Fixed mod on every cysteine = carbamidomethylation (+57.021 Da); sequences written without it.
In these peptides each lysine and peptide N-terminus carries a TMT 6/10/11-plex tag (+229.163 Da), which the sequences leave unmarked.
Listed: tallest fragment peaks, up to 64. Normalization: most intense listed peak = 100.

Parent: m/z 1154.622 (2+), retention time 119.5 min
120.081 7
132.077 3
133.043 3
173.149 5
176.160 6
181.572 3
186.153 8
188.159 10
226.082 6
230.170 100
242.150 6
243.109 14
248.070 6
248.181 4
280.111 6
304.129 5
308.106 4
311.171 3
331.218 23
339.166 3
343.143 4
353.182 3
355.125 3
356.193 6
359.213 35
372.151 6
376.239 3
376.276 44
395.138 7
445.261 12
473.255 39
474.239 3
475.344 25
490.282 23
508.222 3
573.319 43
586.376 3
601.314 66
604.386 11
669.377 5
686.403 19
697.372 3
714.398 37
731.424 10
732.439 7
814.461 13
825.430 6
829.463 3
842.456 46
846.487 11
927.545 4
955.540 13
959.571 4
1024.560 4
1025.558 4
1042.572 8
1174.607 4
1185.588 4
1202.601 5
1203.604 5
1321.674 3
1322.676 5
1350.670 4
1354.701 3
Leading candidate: ENQLQLSCFINQEVK (confident, 99%)
PTMs: only the fixed ones | Formula: C95[13C]8H168N24[15N]2O31S | Monoisotopic mass: 2307.2299 Da | Bonds covered: 14 of 14 | Protein: Ubiquitin carboxyl-terminal hydrolase 14 (Usp14, Q9JMA1) | Residues: 270-284 | Neutral mass: 2307.229 Da
Fragment assignments: whole tag = 230.170 | b3 = 601.314 | b5 = 842.456 | y1 = 376.276 | a3 = 573.319 | b2 = 473.255 | b4 = 714.398 | b1 = 359.213 | y2 = 475.344 | a1 = 331.218 | a4 = 686.403 | internal NQ = 243.109 | b6 = 955.540 | a5 = 814.461 | a2 = 445.261 | y5 = 846.487 | y3 = 604.386 | b7 = 1042.572 | F immonium = 120.081 | y4 = 732.439 | internal SCF = 395.138 | internal NQL = 356.193 | b5-NH3 = 825.430 | internal SC = 248.070 | internal QL = 242.150 | internal NQE = 372.151 | internal CF-CO = 280.111 | b8 13C = 1203.604 | b8 = 1202.601 | a8 = 1174.607 | internal CF = 308.106 | a6 = 927.545 | b7-H2O 13C = 1025.558 | b7-H2O = 1024.560 | y6 = 959.571 | y5-NH3 = 829.463 | C(cam) immonium = 133.043 | y3-H2O = 586.376 | b4-NH3 = 697.372 | internal LSCF = 508.222

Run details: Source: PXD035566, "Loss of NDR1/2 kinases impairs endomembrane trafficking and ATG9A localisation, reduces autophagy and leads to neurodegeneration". The sample was sourced from Mus musculus. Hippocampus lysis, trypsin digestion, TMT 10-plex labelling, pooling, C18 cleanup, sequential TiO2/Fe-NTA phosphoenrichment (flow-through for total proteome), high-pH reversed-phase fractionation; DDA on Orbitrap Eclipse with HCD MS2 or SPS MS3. Sample details: strain: C57BL/6J background; material: hippocampus; time: postnatal day 20; extract: total proteome (phospho-enrichment flow-through), high-pH reversed-phase fraction; tmt mix: 5 control and 5 Ndr1/2 double knockout hippocampi; fraction: high-pH fraction 4. Protein cleavage by trypsin. Measured on Orbitrap Eclipse (HCD).